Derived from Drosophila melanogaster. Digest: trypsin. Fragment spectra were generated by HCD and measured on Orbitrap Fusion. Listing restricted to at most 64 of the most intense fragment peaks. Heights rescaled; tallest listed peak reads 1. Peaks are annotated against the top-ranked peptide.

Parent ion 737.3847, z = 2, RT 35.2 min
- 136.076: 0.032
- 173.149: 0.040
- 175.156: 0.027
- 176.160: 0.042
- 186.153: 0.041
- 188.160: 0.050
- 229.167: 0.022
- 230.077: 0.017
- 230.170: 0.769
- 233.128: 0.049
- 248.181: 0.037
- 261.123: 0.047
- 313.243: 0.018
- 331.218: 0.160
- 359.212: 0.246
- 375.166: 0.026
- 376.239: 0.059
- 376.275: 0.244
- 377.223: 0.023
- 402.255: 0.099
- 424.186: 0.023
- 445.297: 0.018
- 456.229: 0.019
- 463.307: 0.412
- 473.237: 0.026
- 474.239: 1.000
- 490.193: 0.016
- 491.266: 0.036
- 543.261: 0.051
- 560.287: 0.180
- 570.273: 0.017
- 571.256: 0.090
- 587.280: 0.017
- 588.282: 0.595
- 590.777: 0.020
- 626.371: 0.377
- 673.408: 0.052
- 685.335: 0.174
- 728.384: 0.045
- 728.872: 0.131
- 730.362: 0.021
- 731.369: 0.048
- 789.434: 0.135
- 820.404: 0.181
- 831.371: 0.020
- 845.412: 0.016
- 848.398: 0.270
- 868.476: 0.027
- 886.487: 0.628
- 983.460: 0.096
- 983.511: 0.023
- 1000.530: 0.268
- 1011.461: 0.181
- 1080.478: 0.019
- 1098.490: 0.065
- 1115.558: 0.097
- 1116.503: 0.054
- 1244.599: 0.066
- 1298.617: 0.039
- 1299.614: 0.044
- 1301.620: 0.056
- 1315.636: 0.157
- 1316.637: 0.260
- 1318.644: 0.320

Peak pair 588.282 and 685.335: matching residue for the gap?
Observed difference: 97.053. Matching residue: proline (P). Residue mass: 97.053.

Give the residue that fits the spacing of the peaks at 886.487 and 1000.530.
The residue matching the gap of 114.043 is asparagine (N), residue mass 114.043.

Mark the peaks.
immonium Y = 136.076 | int(DN) = 230.077 | tag ion = 230.170 | int(PY-CO) = 233.128 | int(PY) = 261.123 | a1 = 331.218 | b1 = 359.212 | int(NPY) = 375.166 | y1 = 376.275 | int(PYY) = 424.186 | y2-H2O = 445.297 | b2-H2O = 456.229 | y2 = 463.307 | b2 = 474.239 | int(DNPY) = 490.193 | a3 = 560.287 | b3-H2O = 570.273 | b3-NH3 = 571.256 | b3 = 588.282 | y3 = 626.371 | b4 = 685.335 | parent-H2O^2 = 728.384 | parent-NH3^2 = 728.872 | y4 = 789.434 | a5 = 820.404 | b5-NH3 = 831.371 | b5 = 848.398 | y5-H2O = 868.476 | y5 = 886.487 | a6 = 983.460 | y6-NH3 = 983.511 | y6 = 1000.530 | b6 = 1011.461 | b7-H2O = 1080.478 | b7 = 1098.490 | y7 = 1115.558

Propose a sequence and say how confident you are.
- [TMT6plex]-EDNPYYSK[TMT6plex] (prob. 99%)

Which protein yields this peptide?
RE28913p (anon2A5, Q9VES8), residues 40 to 47; it is shared, with other genes numbering 1.

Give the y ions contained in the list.
y1, y2, y3, y4, y5, y6 and y7.